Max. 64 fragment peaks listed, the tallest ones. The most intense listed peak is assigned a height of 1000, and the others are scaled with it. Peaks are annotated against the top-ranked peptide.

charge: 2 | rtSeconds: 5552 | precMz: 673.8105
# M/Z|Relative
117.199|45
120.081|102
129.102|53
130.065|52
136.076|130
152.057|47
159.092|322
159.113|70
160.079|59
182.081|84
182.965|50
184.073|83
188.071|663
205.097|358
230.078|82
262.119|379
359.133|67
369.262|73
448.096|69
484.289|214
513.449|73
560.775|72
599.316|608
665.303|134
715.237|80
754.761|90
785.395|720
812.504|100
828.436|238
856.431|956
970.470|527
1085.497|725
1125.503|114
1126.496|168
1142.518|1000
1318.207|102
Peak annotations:
  205.097 y1+
  262.119 y2+
  369.262 b3+
  484.289 b4+
  599.316 b5+
  785.395 b6+
  856.431 b7+
  970.470 b8+
  1085.497 b9+
  1142.518 b10+
  359.133 y3-H2O+
  1125.503 b10-NH3+
  828.436 a7+
  665.303 precursor-NH3++
  230.078 int. ND
  159.092 imm(W)
First choice: RIVDDWANDGW
ID confidence: very strong
PTMs: none | Formula: C60H83N17O19 | Mass error: +1.0 ppm | Share of listed intensity explained: 75% | Organism: Homo sapiens | Precursor neutral mass: 1345.606 Da | Residues the ladder does not order: R1-V3

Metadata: Sample organism: Homo sapiens. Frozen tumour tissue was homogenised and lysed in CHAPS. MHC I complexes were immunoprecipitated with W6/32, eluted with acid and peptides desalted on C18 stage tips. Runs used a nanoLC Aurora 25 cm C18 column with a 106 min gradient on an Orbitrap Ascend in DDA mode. The workflow contained no protease digestion step. Mass spectrometer: Orbitrap Ascend.